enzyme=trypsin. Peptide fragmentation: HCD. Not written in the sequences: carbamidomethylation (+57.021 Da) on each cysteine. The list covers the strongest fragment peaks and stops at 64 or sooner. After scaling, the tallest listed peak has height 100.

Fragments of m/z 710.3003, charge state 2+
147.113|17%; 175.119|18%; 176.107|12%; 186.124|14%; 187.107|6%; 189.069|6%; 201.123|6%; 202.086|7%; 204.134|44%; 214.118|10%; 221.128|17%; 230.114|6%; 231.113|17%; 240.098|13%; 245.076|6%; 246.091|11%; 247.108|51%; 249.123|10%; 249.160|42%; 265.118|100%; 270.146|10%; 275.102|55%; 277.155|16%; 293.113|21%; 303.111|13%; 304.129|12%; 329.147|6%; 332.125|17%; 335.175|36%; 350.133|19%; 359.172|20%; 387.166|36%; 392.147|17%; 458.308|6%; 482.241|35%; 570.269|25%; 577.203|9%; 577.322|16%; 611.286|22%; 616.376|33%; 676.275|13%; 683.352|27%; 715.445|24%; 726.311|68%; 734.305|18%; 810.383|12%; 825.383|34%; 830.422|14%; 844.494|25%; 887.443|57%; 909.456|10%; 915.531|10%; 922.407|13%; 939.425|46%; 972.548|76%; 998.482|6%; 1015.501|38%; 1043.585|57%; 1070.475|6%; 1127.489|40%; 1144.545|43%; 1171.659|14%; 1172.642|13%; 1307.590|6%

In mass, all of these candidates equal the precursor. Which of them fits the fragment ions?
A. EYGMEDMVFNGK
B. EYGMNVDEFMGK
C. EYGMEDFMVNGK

Which one? B, EYGMNVDEFMGK. Count the b and y ions that match: 8 for A, 12 for B and 8 for C.

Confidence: firm
Peak labels: y1 147.113, y2 204.134, y3 335.175, y4 482.241, y5 611.286, y6 726.311, y7 825.383, y8 939.425, y9 1070.475, y10 1127.489, b2 293.113, b3 350.133, y2-H2O 186.124, y2-NH3 187.107, y8-NH3 922.407, b2-H2O 275.102, b3-H2O 332.125, b5-H2O 577.203, b6-H2O 676.275, a2 265.118, internal-GMN 303.111, internal-NVD 329.147, internal-DEF 392.147
Probably co-isolated: FTQAGAEVSALLGR [z=2] - y1 175.119, b2 249.123, y4 458.308, y6 616.376, y7 715.445, y8 844.494, y9 915.531, y10 972.548, y11 1043.585